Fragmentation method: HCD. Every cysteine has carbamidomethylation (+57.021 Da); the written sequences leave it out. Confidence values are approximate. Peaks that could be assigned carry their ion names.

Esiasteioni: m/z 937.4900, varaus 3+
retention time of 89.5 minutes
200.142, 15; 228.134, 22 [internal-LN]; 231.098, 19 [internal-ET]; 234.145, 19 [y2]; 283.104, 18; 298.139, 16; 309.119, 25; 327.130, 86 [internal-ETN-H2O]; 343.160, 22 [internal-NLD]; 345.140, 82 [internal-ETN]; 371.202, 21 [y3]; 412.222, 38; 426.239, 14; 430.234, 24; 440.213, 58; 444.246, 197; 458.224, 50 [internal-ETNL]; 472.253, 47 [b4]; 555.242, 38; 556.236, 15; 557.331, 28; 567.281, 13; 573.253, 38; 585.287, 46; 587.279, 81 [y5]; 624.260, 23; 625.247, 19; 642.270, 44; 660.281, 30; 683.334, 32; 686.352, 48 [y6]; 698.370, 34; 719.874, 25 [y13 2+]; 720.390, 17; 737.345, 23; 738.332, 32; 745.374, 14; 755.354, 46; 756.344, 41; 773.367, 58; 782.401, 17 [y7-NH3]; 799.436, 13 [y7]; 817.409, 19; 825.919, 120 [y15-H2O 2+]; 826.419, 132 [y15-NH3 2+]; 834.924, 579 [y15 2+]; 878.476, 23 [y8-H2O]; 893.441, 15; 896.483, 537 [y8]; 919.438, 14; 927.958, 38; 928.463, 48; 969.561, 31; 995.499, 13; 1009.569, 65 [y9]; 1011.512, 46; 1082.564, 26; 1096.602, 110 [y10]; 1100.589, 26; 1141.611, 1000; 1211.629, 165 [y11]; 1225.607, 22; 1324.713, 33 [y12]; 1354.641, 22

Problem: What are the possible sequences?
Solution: LPNFSSLNLRETNLDSLPLVDTHSK
Match probability: 0.90
Also possible: nothing close
Looks chimeric with: NASTFEDVTQVSSAYQK, 2+, precursor 937.94. Ions: y6 683.334, y9 1011.512, y11 1225.607, y12 1354.641